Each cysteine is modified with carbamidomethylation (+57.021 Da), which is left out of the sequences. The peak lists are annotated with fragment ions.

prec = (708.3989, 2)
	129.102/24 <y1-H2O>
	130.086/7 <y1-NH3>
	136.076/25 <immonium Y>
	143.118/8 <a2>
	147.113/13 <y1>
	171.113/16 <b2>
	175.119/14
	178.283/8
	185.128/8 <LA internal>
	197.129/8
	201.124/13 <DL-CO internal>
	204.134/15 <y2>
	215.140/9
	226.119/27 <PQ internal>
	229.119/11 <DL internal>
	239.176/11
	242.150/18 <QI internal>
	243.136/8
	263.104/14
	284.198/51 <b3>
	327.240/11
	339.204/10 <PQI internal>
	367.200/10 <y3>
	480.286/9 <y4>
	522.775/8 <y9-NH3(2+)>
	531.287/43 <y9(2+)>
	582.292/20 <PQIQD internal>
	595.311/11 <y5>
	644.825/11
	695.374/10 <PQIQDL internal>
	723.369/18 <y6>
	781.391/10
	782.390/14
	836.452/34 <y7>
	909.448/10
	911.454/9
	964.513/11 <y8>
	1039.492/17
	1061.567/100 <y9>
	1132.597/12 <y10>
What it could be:
* LGLAPQIQDLYGK [0.99]
Modifications: none
Formula: C65H106N16O19
Theoretical neutral mass: 1414.7820 Da
Precursor error: +0.9 ppm
Cleavages seen: 11 of 12
Measured neutral mass: 1414.783 Da

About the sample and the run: Experimental condition: organism: Pseudodiploria clivosa; material: coral nubbin (tissue with skeleton). The protease used was trypsin. Data were collected on Orbitrap Fusion Lumos.